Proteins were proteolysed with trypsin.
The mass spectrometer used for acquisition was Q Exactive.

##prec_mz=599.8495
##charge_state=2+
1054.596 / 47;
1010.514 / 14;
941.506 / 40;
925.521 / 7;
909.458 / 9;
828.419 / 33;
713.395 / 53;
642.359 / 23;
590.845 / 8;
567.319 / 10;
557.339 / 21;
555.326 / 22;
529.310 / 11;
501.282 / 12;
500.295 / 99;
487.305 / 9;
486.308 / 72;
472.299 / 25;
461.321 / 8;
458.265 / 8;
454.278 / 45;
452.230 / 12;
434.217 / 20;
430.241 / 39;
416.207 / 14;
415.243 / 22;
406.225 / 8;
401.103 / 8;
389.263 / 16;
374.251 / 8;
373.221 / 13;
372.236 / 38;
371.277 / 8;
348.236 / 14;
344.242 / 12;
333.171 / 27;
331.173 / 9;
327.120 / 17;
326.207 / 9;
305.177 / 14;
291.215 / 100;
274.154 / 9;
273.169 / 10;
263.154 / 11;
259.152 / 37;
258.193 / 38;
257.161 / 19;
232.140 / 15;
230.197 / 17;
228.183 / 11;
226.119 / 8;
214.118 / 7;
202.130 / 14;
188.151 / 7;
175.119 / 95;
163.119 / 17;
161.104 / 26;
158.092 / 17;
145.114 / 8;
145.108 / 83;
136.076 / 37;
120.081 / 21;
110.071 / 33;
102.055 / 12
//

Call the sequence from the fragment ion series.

The precursor's neutral mass is 1197.684 Da, given m/z 599.8495 and charge 2+.

We read the y series from the C-terminus, starting from water plus a proton (19.018):
y1 291.215: +272.197 = K(+144.10)
y2 454.278: +163.063 = Y
y3 555.326: +101.048 = T
y4 642.359: +87.033 = S
y5 713.395: +71.036 = A
y6 828.419: +115.024 = D
y7 941.506: +113.087 = L/I
The whole peptide (MH+) lies 257.19 above the last y ion, matching L/I with the terminal +144.10

b ladder from the N-terminus, baseline proton = 1.007:
b1 258.193: +257.186 = L/I with the terminal +144.10
b2 371.277: +113.084 = L/I
b3 486.308: +115.031 = D
b4 557.339: +71.031 = A

matched_peptide = [iTRAQ4plex]-LLDASTYK[iTRAQ4plex]; calculated_mass = 1197.685 Da. The ladders do not distinguish L from I.

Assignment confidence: 99%
Assigned peaks: y1 291.215; y2 454.278; y3 555.326; y4 642.359; y5 713.395; y6 828.419; y7 941.506; b1 258.193; b2 371.277; b3 486.308; b4 557.339; a1 230.197; parent-H2O 2+ 590.845; immonium Y 136.076; whole tag 145.108